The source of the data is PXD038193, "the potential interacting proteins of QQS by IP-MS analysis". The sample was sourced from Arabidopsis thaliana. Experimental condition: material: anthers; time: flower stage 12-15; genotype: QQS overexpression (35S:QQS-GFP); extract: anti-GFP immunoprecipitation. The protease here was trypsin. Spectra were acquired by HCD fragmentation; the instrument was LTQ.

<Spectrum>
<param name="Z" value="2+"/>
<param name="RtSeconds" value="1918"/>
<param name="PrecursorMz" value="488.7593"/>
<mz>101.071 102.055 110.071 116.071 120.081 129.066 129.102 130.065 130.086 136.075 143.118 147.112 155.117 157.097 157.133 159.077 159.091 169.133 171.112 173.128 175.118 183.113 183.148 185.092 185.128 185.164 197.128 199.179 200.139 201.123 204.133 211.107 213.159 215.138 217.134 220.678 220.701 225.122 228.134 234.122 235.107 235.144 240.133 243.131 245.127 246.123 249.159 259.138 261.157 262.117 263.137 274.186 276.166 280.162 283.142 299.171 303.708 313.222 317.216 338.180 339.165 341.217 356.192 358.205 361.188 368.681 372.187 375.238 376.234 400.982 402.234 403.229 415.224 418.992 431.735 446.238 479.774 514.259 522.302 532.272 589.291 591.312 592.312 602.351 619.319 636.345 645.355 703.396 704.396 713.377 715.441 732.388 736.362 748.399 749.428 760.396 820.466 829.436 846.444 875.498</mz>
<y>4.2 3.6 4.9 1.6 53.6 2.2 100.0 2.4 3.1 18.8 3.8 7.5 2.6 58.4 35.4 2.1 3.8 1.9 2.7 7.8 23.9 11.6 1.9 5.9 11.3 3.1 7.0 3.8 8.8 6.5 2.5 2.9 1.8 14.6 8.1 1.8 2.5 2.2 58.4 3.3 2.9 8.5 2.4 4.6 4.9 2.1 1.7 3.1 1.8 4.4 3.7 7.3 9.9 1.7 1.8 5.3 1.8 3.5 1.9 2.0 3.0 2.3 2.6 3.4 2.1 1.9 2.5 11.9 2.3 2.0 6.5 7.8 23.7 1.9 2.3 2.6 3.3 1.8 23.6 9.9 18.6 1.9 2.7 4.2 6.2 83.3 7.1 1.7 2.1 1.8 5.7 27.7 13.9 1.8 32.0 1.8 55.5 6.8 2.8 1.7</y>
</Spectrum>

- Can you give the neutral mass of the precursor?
  975.504 Da, calculated as (m/z − 1.00728) × 2.

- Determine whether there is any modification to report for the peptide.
  Negative.

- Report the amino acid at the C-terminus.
  Arginine, i.e. R.

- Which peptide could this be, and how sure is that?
  FPSLEEVR, 0.99

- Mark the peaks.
  102.055 = E immonium, 120.081 = F immonium, 175.118 = y1, 217.134 = a2, 245.127 = b2, 274.186 = y2, 403.229 = y3, 415.224 = y7²⁺, 514.259 = y4-H2O, 532.272 = y4, 645.355 = y5, 732.388 = y6, 829.436 = y7
Probable second peptide in the scan: GVAINFVTR (2+, m/z 488.78): 157.097 = b2, 228.134 = b3, 276.166 = y2, 341.217 = b4, 522.302 = y4, 636.345 = y5, 749.428 = y6, 820.466 = y7